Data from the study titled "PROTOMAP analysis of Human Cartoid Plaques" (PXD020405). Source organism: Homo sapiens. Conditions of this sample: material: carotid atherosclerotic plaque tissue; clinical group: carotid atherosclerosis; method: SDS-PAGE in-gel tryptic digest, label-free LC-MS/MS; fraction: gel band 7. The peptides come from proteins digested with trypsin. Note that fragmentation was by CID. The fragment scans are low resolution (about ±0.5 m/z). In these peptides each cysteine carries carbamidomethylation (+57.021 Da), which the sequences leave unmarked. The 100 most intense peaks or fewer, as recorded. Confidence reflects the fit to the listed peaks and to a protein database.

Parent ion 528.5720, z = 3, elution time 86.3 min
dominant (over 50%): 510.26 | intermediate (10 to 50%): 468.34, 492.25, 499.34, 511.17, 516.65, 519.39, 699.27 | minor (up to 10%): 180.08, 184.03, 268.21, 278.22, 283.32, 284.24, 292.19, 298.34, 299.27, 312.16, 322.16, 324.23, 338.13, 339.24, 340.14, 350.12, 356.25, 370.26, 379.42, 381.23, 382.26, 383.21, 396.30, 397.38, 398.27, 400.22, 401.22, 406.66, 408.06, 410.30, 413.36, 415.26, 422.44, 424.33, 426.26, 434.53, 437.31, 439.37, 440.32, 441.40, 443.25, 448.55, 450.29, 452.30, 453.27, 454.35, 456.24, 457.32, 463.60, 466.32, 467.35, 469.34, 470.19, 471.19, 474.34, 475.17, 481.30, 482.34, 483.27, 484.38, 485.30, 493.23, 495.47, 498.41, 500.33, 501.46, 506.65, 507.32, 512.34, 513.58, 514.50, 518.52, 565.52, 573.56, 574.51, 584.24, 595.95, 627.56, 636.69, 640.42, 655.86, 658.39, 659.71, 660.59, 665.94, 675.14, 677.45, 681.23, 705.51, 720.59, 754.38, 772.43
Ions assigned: 312.16 -> b3; 322.16 -> y2; 470.19 -> b5; 584.24 -> y4; 699.27 -> y5; 772.43 -> b8
Proposed peptide: DPVASTSNLDM(+15.99)DFR, probability 99%
Modified residues: oxidation on M11
Formula: C65H102N18O26S
Calculated monoisotopic mass: 1582.6933 Da
Protein: Phospholipid transfer protein (PLTP, P55058)
Residues: 222-235
Order taken from the database: D1-V3, A4-S5, T6-N8, M11-D12, F13-R14